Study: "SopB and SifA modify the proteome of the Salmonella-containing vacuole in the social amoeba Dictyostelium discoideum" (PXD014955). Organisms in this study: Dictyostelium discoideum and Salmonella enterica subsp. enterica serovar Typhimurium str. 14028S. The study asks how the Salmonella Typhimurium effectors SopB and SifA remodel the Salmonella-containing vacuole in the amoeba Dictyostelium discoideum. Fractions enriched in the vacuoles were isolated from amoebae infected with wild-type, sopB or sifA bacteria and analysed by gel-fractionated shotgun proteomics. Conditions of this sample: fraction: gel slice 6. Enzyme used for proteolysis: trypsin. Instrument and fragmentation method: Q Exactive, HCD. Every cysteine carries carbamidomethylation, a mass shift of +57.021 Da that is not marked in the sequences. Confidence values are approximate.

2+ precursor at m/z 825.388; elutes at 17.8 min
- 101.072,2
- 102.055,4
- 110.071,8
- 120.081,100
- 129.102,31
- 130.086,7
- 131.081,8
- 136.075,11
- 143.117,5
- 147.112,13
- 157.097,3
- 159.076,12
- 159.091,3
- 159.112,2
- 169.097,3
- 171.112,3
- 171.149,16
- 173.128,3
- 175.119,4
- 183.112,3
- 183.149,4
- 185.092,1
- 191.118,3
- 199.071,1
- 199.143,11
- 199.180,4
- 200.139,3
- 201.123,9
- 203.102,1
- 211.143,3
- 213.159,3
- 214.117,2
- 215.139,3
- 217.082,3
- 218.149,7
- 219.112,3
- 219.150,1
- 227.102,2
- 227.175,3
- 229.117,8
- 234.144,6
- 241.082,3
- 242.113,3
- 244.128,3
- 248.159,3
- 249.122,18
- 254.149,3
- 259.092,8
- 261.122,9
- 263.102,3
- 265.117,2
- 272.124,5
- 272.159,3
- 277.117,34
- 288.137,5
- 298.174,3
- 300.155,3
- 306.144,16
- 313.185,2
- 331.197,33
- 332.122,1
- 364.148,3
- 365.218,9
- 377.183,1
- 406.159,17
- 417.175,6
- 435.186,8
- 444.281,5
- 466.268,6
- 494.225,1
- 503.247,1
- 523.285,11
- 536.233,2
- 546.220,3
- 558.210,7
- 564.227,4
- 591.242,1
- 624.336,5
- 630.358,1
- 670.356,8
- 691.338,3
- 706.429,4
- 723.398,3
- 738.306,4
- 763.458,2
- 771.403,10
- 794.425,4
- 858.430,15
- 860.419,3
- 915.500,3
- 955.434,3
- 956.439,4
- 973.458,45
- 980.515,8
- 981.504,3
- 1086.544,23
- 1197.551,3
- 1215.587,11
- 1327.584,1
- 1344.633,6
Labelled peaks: immonium E (102.055) | immonium F (120.081) | y1-H2O (129.102) | y1-NH3 (130.086) | a2 (131.081) | y1 (147.112) | b2 (159.076) | int(AF-CO) (191.118) | y2-H2O (200.139) | y2-NH3 (201.123) | y2 (218.149) | int(AF) (219.112) | int(LD) (229.117) | int(EQ[Deamidated]-H2O) (241.082) | int(TF) (249.122) | int(EQ[Deamidated]) (259.092) | int(FE) (277.117) | b3-H2O (288.137) | b3 (306.144) | y3 (365.218) | int(GTFA) (377.183) | int(FEQ[Deamidated]) (406.159) | b4-H2O (417.175) | b4 (435.186) | y4 (466.268) | y5 (523.285) | a5 (536.233) | b5-H2O (546.220) | b5 (564.227) | y6 (670.356) | y7 (771.403) | y8 (858.430) | y9-NH3 (956.439) | y9 (973.458) | y10 (1086.544) | y11 (1215.587) | y12 (1344.633)
Leading candidate: SAFEQ[Deamidated]LDSTFGTFAK (prob. 99%)
Modifications: deamidation on Q5; Molecular formula: C75H108N16O26; Monoisotopic mass: 1648.7621 Da; Bonds covered: 13 of 14; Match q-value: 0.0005; Taxon: Dictyostelium discoideum; Precursor neutral mass: 1648.761 Da; Residues whose order the peaks leave open: S1-A2